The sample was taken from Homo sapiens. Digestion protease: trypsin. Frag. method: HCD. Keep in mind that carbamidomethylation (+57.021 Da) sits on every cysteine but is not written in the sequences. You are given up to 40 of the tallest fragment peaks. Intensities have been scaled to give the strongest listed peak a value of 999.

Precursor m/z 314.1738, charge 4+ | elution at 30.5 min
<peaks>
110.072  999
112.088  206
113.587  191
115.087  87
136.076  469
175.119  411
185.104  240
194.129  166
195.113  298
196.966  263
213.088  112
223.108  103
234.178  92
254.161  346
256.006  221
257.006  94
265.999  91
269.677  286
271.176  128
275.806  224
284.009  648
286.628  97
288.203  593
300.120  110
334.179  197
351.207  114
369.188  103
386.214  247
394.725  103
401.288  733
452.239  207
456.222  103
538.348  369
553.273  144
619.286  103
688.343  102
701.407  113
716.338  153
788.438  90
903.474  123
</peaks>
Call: PRPDSYHLLR (99%)
Modifications: none | Chemical formula: C56H88N18O15 | Matched intensity: 68% | From protein: Sodium/glucose cotransporter 2 (SLC5A2, P31639) | Protein positions: 258-267 | Taxon: Homo sapiens | Precursor neutral mass: 1252.666 Da
Identified fragments:
H immonium	110.072
R-17 immonium	112.088
Y immonium	136.076
y1	175.119
PD internal	213.088
b2	254.161
y4(2+)	269.677
y2-17	271.176
y2	288.203
PDS internal	300.120
y8(3+)	334.179
RPD internal	369.188
y9(3+)	386.214
y6(2+)	394.725
y3	401.288
y7(2+)	452.239
RPDS internal	456.222
y4	538.348
b5	553.273
a6	688.343
y5	701.407
b6	716.338
y6	788.438
y7	903.474